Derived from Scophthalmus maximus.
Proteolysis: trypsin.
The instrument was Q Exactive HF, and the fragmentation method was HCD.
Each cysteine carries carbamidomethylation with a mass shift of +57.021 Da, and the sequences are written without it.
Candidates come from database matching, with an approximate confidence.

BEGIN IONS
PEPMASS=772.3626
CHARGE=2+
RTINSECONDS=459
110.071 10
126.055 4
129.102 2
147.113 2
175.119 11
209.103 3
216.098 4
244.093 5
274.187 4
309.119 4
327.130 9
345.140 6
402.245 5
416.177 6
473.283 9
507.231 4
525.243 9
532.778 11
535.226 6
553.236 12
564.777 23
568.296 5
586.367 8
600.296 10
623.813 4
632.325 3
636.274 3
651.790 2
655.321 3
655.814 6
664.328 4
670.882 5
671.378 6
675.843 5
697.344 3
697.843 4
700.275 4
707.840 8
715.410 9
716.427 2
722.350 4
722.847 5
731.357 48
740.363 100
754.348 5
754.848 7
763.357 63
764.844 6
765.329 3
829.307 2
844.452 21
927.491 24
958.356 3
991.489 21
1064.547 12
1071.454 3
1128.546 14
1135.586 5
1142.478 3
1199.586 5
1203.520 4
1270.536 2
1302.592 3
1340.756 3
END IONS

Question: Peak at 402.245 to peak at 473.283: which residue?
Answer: Difference 71.038, in line with alanine (A) (residue mass 71.037).

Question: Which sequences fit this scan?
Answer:
  ESQAHM[+15.9949]EELAQVR	99%

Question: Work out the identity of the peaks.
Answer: 175.119 (y1) | 274.187 (y2) | 402.245 (y3) | 473.283 (y4) | 586.367 (y5) | 715.410 (y6) | 844.452 (y7) | 991.489 (y8) | 1128.546 (y9) | 564.777 (y9++) | 1199.586 (y10) | 600.296 (y10++) | 664.328 (y11++) | 707.840 (y12++) | 345.140 (b3) | 416.177 (b4) | 553.236 (b5) | 700.275 (b6) | 829.307 (b7) | 958.356 (b8) | 1142.478 (b10) | 1270.536 (b11) | 927.491 (y8-CH4SO) | 1064.547 (y9-CH4SO) | 532.778 (y9-CH4SO++) | 1135.586 (y10-CH4SO) | 568.296 (y10-CH4SO++) | 632.325 (y11-CH4SO++) | 655.321 (y11-H2O++) | 655.814 (y11-NH3++) | 675.843 (y12-CH4SO++) | 327.130 (b3-H2O) | 535.226 (b5-H2O) | 636.274 (b6-CH4SO) | 525.243 (a5) | 740.363 (precursor-CH4SO++) | 763.357 (precursor-H2O++) | 209.103 (int(AH)) | 216.098 (int(SQ)) | 110.071 (Imm-H)